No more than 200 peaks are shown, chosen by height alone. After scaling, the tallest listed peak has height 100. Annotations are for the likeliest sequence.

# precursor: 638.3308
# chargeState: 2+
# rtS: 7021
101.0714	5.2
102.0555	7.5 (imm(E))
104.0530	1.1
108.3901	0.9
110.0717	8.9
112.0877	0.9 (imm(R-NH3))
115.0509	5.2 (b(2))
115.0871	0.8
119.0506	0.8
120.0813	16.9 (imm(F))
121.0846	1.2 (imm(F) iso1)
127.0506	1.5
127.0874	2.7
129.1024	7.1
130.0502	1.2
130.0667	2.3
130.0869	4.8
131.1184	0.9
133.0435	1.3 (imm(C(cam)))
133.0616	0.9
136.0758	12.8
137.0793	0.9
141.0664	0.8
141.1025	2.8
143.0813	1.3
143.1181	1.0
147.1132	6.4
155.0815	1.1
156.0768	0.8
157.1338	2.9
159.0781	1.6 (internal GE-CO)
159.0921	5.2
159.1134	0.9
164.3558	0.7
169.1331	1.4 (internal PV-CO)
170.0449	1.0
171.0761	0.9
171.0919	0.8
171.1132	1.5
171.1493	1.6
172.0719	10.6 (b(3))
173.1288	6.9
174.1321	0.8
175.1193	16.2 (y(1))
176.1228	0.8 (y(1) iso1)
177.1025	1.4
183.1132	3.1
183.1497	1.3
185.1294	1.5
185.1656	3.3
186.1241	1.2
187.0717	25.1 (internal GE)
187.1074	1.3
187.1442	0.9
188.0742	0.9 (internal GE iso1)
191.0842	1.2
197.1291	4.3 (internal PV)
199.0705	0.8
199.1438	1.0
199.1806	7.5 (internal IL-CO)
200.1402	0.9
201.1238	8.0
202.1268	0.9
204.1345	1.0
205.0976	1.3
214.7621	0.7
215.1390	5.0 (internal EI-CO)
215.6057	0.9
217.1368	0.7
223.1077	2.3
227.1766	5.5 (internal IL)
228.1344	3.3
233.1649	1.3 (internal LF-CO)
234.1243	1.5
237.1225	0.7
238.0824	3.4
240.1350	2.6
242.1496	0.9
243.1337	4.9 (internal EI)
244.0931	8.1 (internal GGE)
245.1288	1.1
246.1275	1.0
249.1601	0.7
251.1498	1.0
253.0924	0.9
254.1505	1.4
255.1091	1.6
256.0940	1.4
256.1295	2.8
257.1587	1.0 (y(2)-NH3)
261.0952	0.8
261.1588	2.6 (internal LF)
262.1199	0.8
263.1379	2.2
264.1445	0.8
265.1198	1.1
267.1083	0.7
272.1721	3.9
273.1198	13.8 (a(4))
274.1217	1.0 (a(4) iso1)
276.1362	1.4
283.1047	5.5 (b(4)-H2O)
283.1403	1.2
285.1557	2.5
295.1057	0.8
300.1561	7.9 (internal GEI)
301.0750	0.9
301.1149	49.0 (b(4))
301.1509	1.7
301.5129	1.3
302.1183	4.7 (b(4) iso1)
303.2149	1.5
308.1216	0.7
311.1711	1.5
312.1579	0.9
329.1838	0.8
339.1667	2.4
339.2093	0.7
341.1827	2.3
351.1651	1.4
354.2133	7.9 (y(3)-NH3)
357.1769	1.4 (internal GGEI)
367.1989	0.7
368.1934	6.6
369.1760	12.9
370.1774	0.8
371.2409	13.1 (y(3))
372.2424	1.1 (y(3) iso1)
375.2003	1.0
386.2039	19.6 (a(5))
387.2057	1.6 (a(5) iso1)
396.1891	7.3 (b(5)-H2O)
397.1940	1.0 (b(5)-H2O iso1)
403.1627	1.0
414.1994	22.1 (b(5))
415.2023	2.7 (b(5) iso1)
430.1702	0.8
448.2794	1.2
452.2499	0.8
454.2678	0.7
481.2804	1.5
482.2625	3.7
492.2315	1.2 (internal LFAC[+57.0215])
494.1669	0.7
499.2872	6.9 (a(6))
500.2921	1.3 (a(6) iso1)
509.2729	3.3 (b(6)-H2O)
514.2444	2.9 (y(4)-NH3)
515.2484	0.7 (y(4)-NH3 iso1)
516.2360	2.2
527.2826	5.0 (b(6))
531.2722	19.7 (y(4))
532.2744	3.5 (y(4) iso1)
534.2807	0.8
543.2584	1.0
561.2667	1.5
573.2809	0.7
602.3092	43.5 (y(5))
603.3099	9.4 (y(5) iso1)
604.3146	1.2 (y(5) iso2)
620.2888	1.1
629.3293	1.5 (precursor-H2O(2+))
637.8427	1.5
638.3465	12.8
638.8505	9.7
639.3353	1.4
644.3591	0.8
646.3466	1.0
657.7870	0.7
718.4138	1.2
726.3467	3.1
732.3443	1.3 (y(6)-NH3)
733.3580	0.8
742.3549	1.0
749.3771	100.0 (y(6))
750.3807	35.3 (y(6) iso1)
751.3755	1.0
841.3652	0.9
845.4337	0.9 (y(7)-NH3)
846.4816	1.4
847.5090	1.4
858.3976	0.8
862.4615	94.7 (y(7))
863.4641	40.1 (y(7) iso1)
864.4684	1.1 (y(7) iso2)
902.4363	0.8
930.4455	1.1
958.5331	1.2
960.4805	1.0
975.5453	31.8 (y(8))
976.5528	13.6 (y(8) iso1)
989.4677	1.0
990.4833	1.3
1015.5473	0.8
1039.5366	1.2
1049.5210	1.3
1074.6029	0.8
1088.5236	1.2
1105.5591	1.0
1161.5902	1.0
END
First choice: GGGEILFAC[+57.0215]PVR - very strong, 99%
Mods: carbamidomethylation on C9
Molecular formula: C56H90N16O16S
Precursor mass error: +2.3 ppm
Explained intensity: 72%
Bond coverage: 9 of 11
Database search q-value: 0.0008
Protein: RNA 3'-terminal phosphate cyclase-like protein (RCL1, A0A8V0YA32)
Residues: 164-175
Species: Gallus gallus
Precursor neutral mass: 1274.647 Da
Stretches of unproven order: P10-V11

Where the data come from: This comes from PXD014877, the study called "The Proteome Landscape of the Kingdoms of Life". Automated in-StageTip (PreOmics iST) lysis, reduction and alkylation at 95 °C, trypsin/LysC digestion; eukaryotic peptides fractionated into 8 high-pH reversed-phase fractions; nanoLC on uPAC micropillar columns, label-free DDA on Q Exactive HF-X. Conditions of this sample: organism: Gallus gallus; fraction: high-pH fraction 7. Digestion protease: trypsin. Precursors were fragmented using HCD.